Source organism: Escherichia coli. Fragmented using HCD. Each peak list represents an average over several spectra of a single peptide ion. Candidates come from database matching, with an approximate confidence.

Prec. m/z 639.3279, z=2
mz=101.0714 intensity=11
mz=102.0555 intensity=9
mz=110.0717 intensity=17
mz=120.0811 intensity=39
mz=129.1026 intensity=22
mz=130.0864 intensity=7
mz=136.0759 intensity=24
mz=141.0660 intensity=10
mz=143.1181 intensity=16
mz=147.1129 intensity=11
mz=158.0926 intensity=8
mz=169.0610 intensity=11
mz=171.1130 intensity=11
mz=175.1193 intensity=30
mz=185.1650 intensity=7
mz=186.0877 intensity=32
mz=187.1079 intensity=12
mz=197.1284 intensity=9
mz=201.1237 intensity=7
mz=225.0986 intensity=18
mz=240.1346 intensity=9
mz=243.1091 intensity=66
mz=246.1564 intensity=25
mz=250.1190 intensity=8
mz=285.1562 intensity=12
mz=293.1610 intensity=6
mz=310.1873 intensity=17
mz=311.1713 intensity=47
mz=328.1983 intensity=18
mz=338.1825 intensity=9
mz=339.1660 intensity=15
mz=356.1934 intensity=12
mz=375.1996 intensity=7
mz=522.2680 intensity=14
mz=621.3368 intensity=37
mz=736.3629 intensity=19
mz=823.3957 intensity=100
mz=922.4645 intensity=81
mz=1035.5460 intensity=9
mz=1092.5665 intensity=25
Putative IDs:
1) ANGLVSDVFEAR (confident, 99%)
Modifications: none; Explained intensity: 75%; Cleavages seen: 10 of 11; Order taken from the database: A1-N2
Peak annotations:
y7: 823.3957
y8: 922.4645
b3: 243.1091
Imm-F: 120.0811
y5: 621.3368
b2: 186.0877
y1: 175.1193
y2: 246.1564
y10: 1092.5665
y6: 736.3629
b3-H2O: 225.0986
a4: 328.1983
internal-GL-CO: 143.1181
b4-NH3: 339.1660
y4: 522.2680
b4: 356.1934
internal-NGL: 285.1562
internal-VS: 187.1079
internal-GL: 171.1130
b2-NH3: 169.0610
b4-H2O: 338.1825
Imm-E: 102.0555
y9: 1035.5460
a2: 158.0926
y3: 375.1996